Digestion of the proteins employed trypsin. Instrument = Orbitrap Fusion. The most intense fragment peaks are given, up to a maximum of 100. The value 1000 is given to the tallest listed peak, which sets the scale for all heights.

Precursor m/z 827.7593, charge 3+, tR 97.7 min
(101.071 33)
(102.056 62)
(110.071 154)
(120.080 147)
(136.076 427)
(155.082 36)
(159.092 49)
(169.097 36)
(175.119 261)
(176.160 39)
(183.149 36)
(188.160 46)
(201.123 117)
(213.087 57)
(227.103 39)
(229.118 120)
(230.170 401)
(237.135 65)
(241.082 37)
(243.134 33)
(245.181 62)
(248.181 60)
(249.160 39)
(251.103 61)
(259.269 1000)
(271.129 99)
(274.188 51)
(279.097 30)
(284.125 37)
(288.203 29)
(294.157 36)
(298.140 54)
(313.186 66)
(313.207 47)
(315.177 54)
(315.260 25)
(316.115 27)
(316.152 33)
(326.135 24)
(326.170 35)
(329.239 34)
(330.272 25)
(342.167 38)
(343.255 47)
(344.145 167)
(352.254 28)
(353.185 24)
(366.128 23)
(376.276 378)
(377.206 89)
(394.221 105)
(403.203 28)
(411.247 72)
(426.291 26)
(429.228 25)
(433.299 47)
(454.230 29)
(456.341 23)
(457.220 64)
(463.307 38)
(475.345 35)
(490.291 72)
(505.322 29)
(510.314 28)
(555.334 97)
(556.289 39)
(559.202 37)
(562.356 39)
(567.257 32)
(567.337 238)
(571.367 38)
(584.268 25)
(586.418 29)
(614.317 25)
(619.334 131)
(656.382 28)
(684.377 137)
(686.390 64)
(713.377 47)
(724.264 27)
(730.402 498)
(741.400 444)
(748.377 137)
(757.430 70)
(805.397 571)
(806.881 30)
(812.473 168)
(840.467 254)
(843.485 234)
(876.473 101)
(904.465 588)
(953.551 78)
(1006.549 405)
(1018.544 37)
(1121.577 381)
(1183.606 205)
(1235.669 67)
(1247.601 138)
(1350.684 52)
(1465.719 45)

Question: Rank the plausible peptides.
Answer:
- [+229.1629]-M[+15.9949]IEEGVLDDIDYLYGVHVR [confident]

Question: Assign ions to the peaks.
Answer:
  904.465 b6
  805.397 b5
  730.402 y6
  741.400 b5-CH4SO
  136.076 Y immonium
  1006.549 y8
  230.170 tag ion
  1121.577 y9
  175.119 y1
  840.467 b6-CH4SO
  567.337 y5
  843.485 y7
  1183.606 b9-CH4SO
  344.145 internal LDD
  110.071 H immonium
  1247.601 b9
  684.377 b4-CH4SO
  748.377 b4
  619.334 b3
  229.118 internal LD
  201.123 internal LD-CO
  394.221 y3-NH3
  876.473 a6
  555.334 b3-CH4SO
  377.206 b1
  953.551 b7-CH4SO
  411.247 y3
  490.291 b2
  237.135 internal VH
  457.220 internal YGVH
  102.056 E immonium
  251.103 internal DY-CO
  274.188 y2
  713.377 y6-NH3
  294.157 internal GVH
  243.134 internal IE
  279.097 internal DY
  510.314 y4
  316.115 internal EEG
  426.291 b2-CH4SO

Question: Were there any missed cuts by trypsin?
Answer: No, none.

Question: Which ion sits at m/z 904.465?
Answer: That's b6 at m/z 904.465, in other words the first 6 residues (MIEEGV), charge 1+.